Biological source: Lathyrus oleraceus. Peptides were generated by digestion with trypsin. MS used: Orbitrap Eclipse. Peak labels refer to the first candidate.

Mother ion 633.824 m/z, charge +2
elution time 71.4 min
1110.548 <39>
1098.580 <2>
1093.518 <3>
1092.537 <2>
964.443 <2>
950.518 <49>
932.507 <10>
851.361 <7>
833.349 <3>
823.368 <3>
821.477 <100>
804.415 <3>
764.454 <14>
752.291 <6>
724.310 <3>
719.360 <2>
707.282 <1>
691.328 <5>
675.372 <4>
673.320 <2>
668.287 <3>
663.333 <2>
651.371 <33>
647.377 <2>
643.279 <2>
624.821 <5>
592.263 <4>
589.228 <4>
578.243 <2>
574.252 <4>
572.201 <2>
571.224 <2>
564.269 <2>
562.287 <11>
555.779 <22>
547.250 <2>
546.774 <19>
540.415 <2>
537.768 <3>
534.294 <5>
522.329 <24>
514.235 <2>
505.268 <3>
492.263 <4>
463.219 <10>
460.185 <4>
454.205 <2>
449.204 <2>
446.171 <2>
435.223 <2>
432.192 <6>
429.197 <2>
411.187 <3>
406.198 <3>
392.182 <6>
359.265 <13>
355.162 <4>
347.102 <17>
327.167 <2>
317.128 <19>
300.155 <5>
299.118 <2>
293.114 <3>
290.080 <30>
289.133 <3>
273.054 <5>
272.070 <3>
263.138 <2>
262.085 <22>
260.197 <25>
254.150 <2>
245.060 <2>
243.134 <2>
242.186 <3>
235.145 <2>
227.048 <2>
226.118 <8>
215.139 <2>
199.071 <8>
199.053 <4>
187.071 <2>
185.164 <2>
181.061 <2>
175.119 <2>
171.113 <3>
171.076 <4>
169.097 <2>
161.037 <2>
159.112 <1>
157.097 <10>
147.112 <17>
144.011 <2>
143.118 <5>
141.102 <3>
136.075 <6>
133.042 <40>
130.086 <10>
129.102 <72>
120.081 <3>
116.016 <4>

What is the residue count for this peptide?
The peptide is 11 residues long.

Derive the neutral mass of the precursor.
The m/z less the proton mass (1.00728), all multiplied by 2, is 1265.633 Da.

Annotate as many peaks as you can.
147.112,y1
260.197,y2
359.265,y3
522.329,y4
651.371,y5
764.454,y6
821.477,y7
950.518,y8
1110.548,y9
555.779,y9^2
157.097,b2
317.128,b3
446.171,b4
130.086,y1-17
242.186,y2-18
932.507,y8-18
1092.537,y9-18
1093.518,y9-17
546.774,y9-18^2
299.118,b3-18
129.102,a2
289.133,a3
624.821,prec-18^2
143.118,int GI-28
171.113,int GI
187.071,int EG
215.139,int IE-28
235.145,int YV-28
243.134,int IE
262.085,int C(+57.02)E-28
263.138,int YV
272.070,int C(+57.02)E-18
290.080,int C(+57.02)E
293.114,int EY
300.155,int EGI
347.102,int C(+57.02)EG
392.182,int EYV
406.198,int IEY
429.197,int EGIE
460.185,int C(+57.02)EGI
463.219,int GIEY
505.268,int IEYV
133.042,immonium C(cam)
136.075,immonium Y

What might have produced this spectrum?
GVC(+57.02)EGIEYVLK
Confidence in the match: confident
Next best: none found

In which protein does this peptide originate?
peptidylprolyl isomerase (KIW84_070097, A0A9D4ZTX9, Pisum sativum), residues 195 to 205.

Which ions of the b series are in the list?
b2, b3 and b4.

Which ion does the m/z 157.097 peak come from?
m/z: 157.097 | Ion: b2 | Description: the first 2 residues (GV), charge 1+